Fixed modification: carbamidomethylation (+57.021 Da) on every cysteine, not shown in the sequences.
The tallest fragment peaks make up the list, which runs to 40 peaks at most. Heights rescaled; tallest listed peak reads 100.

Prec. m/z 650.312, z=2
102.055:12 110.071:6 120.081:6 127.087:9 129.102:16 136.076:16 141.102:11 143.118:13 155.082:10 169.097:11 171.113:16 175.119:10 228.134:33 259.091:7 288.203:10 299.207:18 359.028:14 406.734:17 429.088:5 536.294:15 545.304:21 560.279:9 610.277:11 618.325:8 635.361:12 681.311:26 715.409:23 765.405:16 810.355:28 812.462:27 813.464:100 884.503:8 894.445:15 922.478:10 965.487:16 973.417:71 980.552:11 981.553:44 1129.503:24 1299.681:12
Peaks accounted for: imm E = 102.055 | imm F = 120.081 | imm Y = 136.076 | a2 = 143.118 | b2 = 171.113 | y1 = 175.119 | b3 = 228.134 | y5 = 610.277 | y6 = 681.311 | y7 = 810.355 | y8 = 973.417 | y10 = 1129.503
Best match: VAGVYEACAFGR (confidence 0.99)
Modified residues: only the fixed ones
Molecular formula: C57H86N16O17S
Monoisotopic mass: 1298.6078 Da
Taxon: Pseudomonas aeruginosa
Residues whose order the peaks leave open: V1-A2, C8-G11

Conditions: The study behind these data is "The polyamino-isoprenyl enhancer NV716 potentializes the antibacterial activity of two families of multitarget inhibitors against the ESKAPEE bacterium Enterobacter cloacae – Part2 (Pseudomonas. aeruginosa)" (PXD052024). The sample is from Pseudomonas aeruginosa BWHPSA046. Sample details: strain: PAO1; material: total cell lysate; extract: streptavidin enrichment of desthiobiotin-clicked proteins. The proteins were cleaved with trypsin. Instrument of acquisition: Q Exactive Plus. Multiply charged fragments may be listed at their singly charged m/z, since the data were charge-deconvoluted.